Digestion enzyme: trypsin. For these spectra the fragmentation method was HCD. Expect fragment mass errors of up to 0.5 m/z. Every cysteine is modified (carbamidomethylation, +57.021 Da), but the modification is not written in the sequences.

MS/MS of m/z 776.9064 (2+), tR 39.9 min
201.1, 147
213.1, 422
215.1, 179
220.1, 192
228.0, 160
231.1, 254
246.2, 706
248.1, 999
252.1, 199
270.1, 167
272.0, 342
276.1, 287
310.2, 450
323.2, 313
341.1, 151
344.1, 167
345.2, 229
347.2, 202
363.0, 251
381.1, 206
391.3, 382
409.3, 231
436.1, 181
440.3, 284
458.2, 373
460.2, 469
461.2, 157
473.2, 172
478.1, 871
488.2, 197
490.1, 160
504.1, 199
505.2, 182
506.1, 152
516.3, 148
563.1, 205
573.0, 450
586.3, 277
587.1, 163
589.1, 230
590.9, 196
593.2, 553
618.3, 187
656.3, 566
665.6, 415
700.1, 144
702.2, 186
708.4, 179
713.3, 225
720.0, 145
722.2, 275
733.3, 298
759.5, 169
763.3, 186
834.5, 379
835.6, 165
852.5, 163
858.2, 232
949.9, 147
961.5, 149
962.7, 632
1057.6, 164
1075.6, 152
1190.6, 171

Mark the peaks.
246.2 is y2+ +VK, 345.2 is y3+ +V, 458.2 is y4+ +L, 586.3 is y5+ +K, 834.5 is y7+ +TF, 962.7 is y8+ +Q, 1075.6 is y9+ +I, 248.1 is b2+ +SC, 363.0 is b3+ +D, 478.1 is b4+ +D, 590.9 is b5+ +I, 228.0 is y2-H2O+, 440.3 is y4-H2O+, 460.2 is b4-H2O+, 702.2 is b6-NH3+, 220.1 is a2+, 563.1 is a5+, 733.3 is y6+ or y12++, 1190.6 is y10+ or b10-H2O+, 461.2 is b4-H2O+ M+1, 835.6 is y7+ M+1

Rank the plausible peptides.
SCDDIQTFKLVVK
Conf.: 0.99
Could also be: none

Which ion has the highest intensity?
m/z 248.1: b2+, the first 2 residues (SC), charge 1+.

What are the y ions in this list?
y2, y3, y4, y5, y7, y8 and y9.

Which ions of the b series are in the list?
b2, b3, b4 and b5.